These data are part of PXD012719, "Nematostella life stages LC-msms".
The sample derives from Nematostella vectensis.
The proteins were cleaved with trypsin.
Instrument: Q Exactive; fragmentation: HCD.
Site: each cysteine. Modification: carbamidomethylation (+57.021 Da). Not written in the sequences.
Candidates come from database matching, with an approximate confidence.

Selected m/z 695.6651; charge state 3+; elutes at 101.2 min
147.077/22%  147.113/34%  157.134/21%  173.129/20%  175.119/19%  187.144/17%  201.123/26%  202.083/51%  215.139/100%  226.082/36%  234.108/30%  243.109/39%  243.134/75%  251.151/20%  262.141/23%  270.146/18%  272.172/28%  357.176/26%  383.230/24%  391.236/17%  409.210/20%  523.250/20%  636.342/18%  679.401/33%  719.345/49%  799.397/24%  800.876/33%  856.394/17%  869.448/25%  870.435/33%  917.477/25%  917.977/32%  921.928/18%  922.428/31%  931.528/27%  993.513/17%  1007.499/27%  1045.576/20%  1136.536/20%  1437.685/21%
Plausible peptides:
1. IENQYGMLEHAYLNFDK (0.99)
Modified residues: none
Chemical formula: C94H137N23O29S
Calculated monoisotopic mass: 2083.9673 Da
Mass error: +2.9 ppm
From protein: N-acetyl-D-glucosamine kinase (NEMVEDRAFT_v1g204972, A7S0N7)
Residues: 199-215
Measured neutral mass: 2083.973 Da
Order taken from the database: I1-E2, G6-L8
Fragment matches: [(215.139, "a2"), (243.134, "b2"), (719.345, "y12^2"), (243.109, "NQ internal"), (147.113, "y1"), (870.435, "y7"), (800.876, "y13^2"), (922.428, "y15^2 M+1"), (1007.499, "y8"), (357.176, "b3"), (799.397, "y6"), (262.141, "y2"), (1437.685, "y12"), (1136.536, "y9"), (409.210, "y3"), (523.250, "y4"), (921.928, "y15^2"), (636.342, "y5"), (856.394, "y14-NH3^2")]